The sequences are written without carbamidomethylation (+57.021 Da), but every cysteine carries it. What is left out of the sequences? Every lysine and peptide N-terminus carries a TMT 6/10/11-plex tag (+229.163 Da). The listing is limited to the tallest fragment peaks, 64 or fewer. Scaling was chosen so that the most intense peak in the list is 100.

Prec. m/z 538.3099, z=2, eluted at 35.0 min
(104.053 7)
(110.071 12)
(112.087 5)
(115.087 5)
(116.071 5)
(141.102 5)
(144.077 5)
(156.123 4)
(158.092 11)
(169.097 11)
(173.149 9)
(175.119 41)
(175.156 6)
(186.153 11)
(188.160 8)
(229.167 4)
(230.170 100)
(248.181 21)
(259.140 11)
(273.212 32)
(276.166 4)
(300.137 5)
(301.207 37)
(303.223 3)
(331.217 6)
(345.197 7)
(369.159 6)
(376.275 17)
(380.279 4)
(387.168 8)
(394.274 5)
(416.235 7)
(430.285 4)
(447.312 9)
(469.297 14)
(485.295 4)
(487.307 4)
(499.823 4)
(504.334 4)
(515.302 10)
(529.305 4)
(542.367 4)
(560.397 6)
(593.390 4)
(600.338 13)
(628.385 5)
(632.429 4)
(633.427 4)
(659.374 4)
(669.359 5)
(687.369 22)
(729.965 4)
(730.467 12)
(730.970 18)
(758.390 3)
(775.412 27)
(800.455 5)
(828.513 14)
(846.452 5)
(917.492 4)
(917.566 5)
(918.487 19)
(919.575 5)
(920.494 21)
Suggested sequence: APAMSITR - 99%
Molecular formula: C43[13C]4H83N12[15N]O13S
Calculated mass: 1074.6059 Da
Precursor mass error: -0.6 ppm
Explained intensity: 52%
Bonds covered: 6 of 7
Protein match: Keratin 18a, tandem duplicate 1 (krt18a.1, I3JRH6)
Residues: 34-41
Species: Oreochromis niloticus
Measured neutral mass: 1074.605 Da
What each peak is:
(104.053 7) <imm. M>
(110.071 12) <?>
(112.087 5) <imm. R-NH3>
(115.087 5) <?>
(116.071 5) <?>
(141.102 5) <?>
(144.077 5) <?>
(156.123 4) <?>
(158.092 11) <y1-NH3>
(169.097 11) <?>
(173.149 9) <?>
(175.119 41) <y1>
(175.156 6) <?>
(186.153 11) <?>
(188.160 8) <?>
(229.167 4) <?>
(230.170 100) <cleaved tag>
(248.181 21) <?>
(259.140 11) <y2-NH3>
(273.212 32) <a1>
(276.166 4) <y2>
(300.137 5) <internal PAM>
(301.207 37) <b1>
(303.223 3) <?>
(331.217 6) <?>
(345.197 7) <?>
(369.159 6) <?>
(376.275 17) <?>
(380.279 4) <?>
(387.168 8) <internal PAMS>
(394.274 5) <?>
(416.235 7) <?>
(430.285 4) <?>
(447.312 9) <?>
(469.297 14) <b3>
(485.295 4) <?>
(487.307 4) <?>
(499.823 4) <?>
(504.334 4) <?>
(515.302 10) <?>
(529.305 4) <precursor-H2O²⁺>
(542.367 4) <?>
(560.397 6) <?>
(593.390 4) <?>
(600.338 13) <b4>
(628.385 5) <?>
(632.429 4) <?>
(633.427 4) <?>
(659.374 4) <a5>
(669.359 5) <b5-H2O>
(687.369 22) <b5>
(729.965 4) <?>
(730.467 12) <?>
(730.970 18) <?>
(758.390 3) <y7-NH3>
(775.412 27) <y7>
(800.455 5) <b6>
(828.513 14) <?>
(846.452 5) <?>
(917.492 4) <?>
(917.566 5) <?>
(918.487 19) <?>
(919.575 5) <?>
(920.494 21) <?>

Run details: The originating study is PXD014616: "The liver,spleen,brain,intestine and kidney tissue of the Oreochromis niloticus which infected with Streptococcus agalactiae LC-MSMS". The specimen is from Oreochromis niloticus niloticus. Sample details: fraction: 10. Digested with trypsin. Acquisition: HCD on Q Exactive.